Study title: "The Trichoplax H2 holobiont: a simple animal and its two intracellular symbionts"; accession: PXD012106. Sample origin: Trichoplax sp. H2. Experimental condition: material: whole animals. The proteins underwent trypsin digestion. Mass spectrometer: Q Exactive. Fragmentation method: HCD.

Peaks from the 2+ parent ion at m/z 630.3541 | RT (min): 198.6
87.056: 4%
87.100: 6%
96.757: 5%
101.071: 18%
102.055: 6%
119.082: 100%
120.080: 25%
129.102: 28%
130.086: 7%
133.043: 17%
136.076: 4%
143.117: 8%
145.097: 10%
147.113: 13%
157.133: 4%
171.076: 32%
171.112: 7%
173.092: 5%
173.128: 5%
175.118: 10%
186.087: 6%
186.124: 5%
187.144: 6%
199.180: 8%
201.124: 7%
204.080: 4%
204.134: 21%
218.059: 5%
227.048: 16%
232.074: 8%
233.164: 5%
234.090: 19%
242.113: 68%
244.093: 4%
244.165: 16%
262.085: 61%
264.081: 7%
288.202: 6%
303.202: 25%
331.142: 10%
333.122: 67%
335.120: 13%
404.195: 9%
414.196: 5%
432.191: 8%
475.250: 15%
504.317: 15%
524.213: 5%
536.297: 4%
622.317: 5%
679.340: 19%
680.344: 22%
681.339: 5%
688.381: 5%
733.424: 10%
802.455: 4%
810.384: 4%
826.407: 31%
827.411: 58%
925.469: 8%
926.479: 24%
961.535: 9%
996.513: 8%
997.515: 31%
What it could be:
  LGQDITQPFLK: fairly confident, 90%
PTMs: none; Formula: C58H94N14O17; Monoisotopic mass: 1258.6921 Da; Error: +1.2 ppm; Explained intensity: 15%; Protein match: TauD/TfdA-like domain-containing protein (TRIADDRAFT_54280, B3RRL0); Residues: 219-229
Fragment assignments:
87.056: 4% none
87.100: 6% none
96.757: 5% none
101.071: 18% imm Q
102.055: 6% none
119.082: 100% none
120.080: 25% imm F
129.102: 28% y1-H2O
130.086: 7% y1-NH3
133.043: 17% none
136.076: 4% none
143.117: 8% a2
145.097: 10% none
147.113: 13% y1
157.133: 4% none
171.076: 32% none
171.112: 7% b2
173.092: 5% none
173.128: 5% none
175.118: 10% none
186.087: 6% none
186.124: 5% none
187.144: 6% none
199.180: 8% none
201.124: 7% none
204.080: 4% none
204.134: 21% none
218.059: 5% none
227.048: 16% none
232.074: 8% none
233.164: 5% none
234.090: 19% none
242.113: 68% none
244.093: 4% none
244.165: 16% none
262.085: 61% none
264.081: 7% none
288.202: 6% none
303.202: 25% none
331.142: 10% none
333.122: 67% none
335.120: 13% none
404.195: 9% none
414.196: 5% b4
432.191: 8% none
475.250: 15% none
504.317: 15% y4
524.213: 5% none
536.297: 4% y9-H2O(2+)
622.317: 5% none
679.340: 19% none
680.344: 22% none
681.339: 5% none
688.381: 5% none
733.424: 10% y6
802.455: 4% none
810.384: 4% none
826.407: 31% none
827.411: 58% none
925.469: 8% none
926.479: 24% none
961.535: 9% y8
996.513: 8% none
997.515: 31% none
Further peaks fit a co-eluting peptide: TC[Carbamidomethyl]AVFGFGDVGK (2+), giving 204.134 is y2 | 262.085 is b2 | 303.202 is y3 | 333.122 is b3 | 432.191 is b4 | 475.250 is y5 | 622.317 is y6 | 679.340 is y7 | 826.407 is y8 | 996.513 is y10